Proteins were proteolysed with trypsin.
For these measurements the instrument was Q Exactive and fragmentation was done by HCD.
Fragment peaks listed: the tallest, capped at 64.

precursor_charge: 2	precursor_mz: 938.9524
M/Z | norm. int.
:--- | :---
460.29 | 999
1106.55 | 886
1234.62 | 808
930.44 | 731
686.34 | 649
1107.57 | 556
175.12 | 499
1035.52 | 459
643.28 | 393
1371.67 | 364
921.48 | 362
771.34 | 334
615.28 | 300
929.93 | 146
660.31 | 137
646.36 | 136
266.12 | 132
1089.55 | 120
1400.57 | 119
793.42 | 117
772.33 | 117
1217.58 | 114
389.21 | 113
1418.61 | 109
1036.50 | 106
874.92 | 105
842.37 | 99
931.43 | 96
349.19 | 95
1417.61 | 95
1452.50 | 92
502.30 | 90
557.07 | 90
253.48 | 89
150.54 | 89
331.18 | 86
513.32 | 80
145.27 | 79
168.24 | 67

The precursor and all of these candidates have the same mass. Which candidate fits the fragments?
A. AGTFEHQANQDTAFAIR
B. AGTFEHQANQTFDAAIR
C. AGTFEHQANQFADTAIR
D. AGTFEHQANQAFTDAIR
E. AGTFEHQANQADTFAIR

C; AGTFEHQANQFADTAIR.

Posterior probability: 0.99
Peaks accounted for: 175.12 y1, 460.29 y4, 646.36 y6, 793.42 y7, 921.48 y8, 1035.52 y9, 1106.55 y10, 1234.62 y11, 1371.67 y12, 686.34 y12 2+, 874.92 y15 2+, 643.28 b6, 771.34 b7, 842.37 b8, 1417.61 b13, 1217.58 y11-NH3, 1400.57 b13-NH3, 615.28 a6, 929.93 precursor-H2O 2+, 930.44 precursor-NH3 2+, 266.12 internal HQ, 1418.61 b13 iso1